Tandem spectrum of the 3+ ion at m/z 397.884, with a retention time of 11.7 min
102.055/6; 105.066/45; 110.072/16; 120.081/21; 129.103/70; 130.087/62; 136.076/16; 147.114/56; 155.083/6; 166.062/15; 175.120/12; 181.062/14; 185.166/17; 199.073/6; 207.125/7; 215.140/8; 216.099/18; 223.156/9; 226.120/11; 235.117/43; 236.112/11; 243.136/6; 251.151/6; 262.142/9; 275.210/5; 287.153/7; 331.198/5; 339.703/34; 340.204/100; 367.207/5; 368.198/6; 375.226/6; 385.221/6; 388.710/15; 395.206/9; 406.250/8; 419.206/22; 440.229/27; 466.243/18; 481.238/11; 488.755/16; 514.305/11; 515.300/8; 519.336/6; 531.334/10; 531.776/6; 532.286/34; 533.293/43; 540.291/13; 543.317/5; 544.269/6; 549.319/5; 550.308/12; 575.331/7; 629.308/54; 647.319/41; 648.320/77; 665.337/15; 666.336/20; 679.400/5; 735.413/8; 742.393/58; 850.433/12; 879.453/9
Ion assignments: 147.114 = y1 +K | 275.210 = y2 +K | 406.250 = y3 +M | 519.336 = y4 +I | 735.413 = y6 +SE | 850.433 = y7 +D | 544.269 = b5 | 129.103 = y1-H2O | 130.087 = y1-NH3 | 481.238 = y8-H2O(2+) | 185.166 = a2 | 102.055 = imm E
Proposed peptide: VLEDSEIMKK (near certain)
PTMs: none | Calculated mass: 1190.6217 Da | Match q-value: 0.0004 | Measured neutral mass: 1190.630 Da | Order taken from the database: V1-E3
Likely co-fragmented peptide: SQPHIYAGYR [z=3] - 175.120 = y1 | 216.099 = b2 | 395.206 = y3 | 466.243 = y4 | 629.308 = y5 | 742.393 = y6 | 879.453 = y7

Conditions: The sample was obtained from Acididesulfobacillus acetoxydans. Conditions of this sample: strain: DSM 29876; material: cells; medium: anoxic basal medium with glycerol and yeast extract; time: mid-exponential phase; treatment: nitrate as electron acceptor (20 mM nitrate). Peptides were generated by digestion with trypsin. Fragmentation: HCD; instrument: Orbitrap Exploris 480.